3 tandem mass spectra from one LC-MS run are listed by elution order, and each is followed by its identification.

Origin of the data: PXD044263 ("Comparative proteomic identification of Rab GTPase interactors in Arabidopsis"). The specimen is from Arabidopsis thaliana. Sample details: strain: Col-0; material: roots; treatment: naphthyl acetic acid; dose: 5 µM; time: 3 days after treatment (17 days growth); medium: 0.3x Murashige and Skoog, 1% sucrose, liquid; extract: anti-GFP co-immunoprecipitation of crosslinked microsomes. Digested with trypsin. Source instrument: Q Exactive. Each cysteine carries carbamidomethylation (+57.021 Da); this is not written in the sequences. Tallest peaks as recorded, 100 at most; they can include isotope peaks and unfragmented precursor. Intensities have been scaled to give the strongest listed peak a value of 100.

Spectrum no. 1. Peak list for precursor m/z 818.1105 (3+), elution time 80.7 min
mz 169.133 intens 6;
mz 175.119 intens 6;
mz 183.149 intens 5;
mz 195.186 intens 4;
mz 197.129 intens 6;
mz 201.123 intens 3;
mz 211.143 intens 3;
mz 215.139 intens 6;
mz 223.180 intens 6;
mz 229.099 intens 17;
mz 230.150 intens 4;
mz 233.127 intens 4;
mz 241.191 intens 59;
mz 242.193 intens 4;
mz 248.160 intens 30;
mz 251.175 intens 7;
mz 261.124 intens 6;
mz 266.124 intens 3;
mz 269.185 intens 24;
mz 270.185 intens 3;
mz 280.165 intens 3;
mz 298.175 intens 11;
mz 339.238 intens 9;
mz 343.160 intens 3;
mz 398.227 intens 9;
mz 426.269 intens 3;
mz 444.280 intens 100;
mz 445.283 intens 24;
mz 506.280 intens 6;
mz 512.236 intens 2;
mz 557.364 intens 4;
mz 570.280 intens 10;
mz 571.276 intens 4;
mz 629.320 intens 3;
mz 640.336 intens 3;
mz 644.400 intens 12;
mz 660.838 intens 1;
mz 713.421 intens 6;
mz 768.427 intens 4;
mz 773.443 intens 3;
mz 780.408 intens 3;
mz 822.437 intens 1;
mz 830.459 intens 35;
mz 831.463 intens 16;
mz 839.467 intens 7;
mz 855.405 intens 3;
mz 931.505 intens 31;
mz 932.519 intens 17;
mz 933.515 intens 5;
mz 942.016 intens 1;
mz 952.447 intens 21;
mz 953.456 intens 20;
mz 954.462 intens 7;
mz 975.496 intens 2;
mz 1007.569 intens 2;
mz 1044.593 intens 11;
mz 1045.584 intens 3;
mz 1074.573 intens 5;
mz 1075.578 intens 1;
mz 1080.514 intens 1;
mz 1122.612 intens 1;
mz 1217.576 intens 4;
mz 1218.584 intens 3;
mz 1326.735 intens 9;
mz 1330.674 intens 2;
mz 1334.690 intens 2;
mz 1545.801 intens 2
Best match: (+42.01)-LLEGDPLKVDQSALTGESLPVTK (high)
Chemical formula: C108H182N26O38; Calculated mass: 2451.3108 Da; Precursor error: -0.5 ppm; Explained intensity: 71%; Bond coverage: 14 of 22; Order not fixed by the main ion series: L1-L2, G4-D5, P6-L7, K8-V9, Q11-A13, P20-V21, T22-K23
Peak identities: 169.133 [int PV-CO]; 183.149 [int PL-CO]; 197.129 [int PV]; 201.123 [int SL]; 211.143 [int PL]; 215.139 [int LT]; 230.150 [y2-H2O]; 241.191 [a2]; 242.193 [a2 isotope]; 248.160 [y2]; 251.175 [b2-H2O]; 269.185 [b2]; 270.185 [y5-H2O++]; 280.165 [int SLP-H2O]; 298.175 [int SLP]; 339.238 [int PLK]; 343.160 [int VDQ]; 398.227 [b3]; 426.269 [y4-H2O]; 444.280 [y4]; 445.283 [y4 isotope]; 557.364 [y5]; 570.280 [b5]; 644.400 [y6]; 660.838 [b12-NH3++]; 773.443 [y7]; 780.408 [b7]; 830.459 [y8]; 831.463 [y8 isotope]; 931.505 [y9]; 942.016 [y18++]; 1007.569 [b9]; 1044.593 [y10]; 1122.612 [b10]

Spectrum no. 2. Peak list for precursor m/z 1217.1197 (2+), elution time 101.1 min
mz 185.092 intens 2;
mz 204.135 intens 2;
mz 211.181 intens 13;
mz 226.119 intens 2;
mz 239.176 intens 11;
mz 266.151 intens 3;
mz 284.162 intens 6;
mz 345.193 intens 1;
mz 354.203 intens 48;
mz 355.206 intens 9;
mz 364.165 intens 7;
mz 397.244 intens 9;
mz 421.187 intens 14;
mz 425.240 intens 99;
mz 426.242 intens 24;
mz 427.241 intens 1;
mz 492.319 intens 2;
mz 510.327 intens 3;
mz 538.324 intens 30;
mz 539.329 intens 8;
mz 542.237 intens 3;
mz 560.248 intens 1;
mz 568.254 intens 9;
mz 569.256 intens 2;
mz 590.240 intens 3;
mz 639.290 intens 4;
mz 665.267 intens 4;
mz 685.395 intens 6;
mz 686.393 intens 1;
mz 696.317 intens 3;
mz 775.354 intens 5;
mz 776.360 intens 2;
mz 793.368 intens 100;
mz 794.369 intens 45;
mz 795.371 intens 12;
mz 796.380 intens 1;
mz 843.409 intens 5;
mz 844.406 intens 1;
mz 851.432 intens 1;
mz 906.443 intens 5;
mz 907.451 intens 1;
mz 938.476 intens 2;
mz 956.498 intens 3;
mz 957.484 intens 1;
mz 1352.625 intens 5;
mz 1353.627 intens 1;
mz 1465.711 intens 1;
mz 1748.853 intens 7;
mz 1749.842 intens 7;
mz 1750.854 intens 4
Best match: (+26.02)-VLDALFPSVLGGTCAIPGAFGCGK (high)
Calculated mass: 2432.2232 Da; Precursor error: +0.7 ppm; Explained intensity: 94%; Bond coverage: 15 of 23; Order not fixed by the main ion series: V1-L2, P7-V9, G11-A15, G23-K24
Peak identities: 185.092 [int PS]; 204.135 [y2]; 211.181 [a2]; 226.119 [int PGA]; 239.176 [b2]; 266.151 [int PSV-H2O]; 284.162 [int PSV]; 354.203 [b3]; 355.206 [b3 isotope]; 364.165 [y3]; 397.244 [a4]; 421.187 [y4]; 425.240 [b4]; 426.242 [b4 isotope]; 510.327 [a5]; 538.324 [b5]; 539.329 [b5 isotope]; 568.254 [y5]; 569.256 [y5 isotope]; 590.240 [int PGAFGC]; 639.290 [y6]; 685.395 [b6]; 686.393 [b6 isotope]; 696.317 [y7]; 793.368 [y8]; 794.369 [y8 isotope]; 795.371 [y8 2nd isotope]; 796.380 [y8 3rd isotope]; 906.443 [y9]; 907.451 [y9 isotope]; 1352.625 [y14]; 1353.627 [y14 isotope]; 1465.711 [y15]; 1748.853 [y18]; 1749.842 [y18 isotope]; 1750.854 [y18 2nd isotope]

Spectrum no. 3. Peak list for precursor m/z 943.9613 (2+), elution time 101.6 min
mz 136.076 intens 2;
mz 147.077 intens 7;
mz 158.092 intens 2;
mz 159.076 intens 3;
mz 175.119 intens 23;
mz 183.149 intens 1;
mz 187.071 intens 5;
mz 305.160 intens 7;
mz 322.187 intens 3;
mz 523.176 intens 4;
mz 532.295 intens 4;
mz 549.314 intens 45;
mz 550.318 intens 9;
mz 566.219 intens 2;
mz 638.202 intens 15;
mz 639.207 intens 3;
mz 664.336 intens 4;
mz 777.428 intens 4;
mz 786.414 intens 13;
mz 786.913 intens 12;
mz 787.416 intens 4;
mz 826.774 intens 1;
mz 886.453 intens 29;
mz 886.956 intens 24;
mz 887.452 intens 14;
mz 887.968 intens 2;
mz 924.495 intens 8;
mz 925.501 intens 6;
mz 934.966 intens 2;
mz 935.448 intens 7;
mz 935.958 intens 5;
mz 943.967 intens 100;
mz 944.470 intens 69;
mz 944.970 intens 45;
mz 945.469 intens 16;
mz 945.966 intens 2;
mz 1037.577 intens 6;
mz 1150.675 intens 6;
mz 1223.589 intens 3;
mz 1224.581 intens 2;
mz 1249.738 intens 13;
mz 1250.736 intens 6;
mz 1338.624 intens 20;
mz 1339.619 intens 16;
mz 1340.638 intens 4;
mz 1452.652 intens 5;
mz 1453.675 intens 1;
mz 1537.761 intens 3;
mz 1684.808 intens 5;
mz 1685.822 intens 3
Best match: DAEGQDVLLFIDNIFR plus a sodium ion in place of a proton (+21.982 Da), site not determined (high)
Peak identities: 158.092 [y1-NH3]; 159.076 [a2]; 175.119 [y1]; 187.071 [b2]; 305.160 [y2-NH3]; 322.187 [y2]; 523.176 [b5]; 532.295 [y4-NH3]; 549.314 [y4]; 550.318 [y4 isotope]; 638.202 [b6]; 639.207 [b6 isotope]; 664.336 [y5]; 777.428 [y6]; 886.453 [y15++]; 886.956 [y15++ isotope]; 887.452 [y15++ 2nd isotope]; 924.495 [y7]; 925.501 [y7 isotope]; 934.966 [precursor-H2O++]; 935.448 [precursor-NH3++]; 935.958 [precursor-NH3++ isotope]; 943.967 [precursor++]; 944.470 [precursor++ isotope]; 944.970 [precursor++ 2nd isotope]; 945.469 [precursor++ 3rd isotope]; 1037.577 [y8]; 1150.675 [y9]; 1223.589 [b11]; 1249.738 [y10]; 1250.736 [y10 isotope]; 1338.624 [b12]; 1339.619 [b12 isotope]; 1452.652 [b13]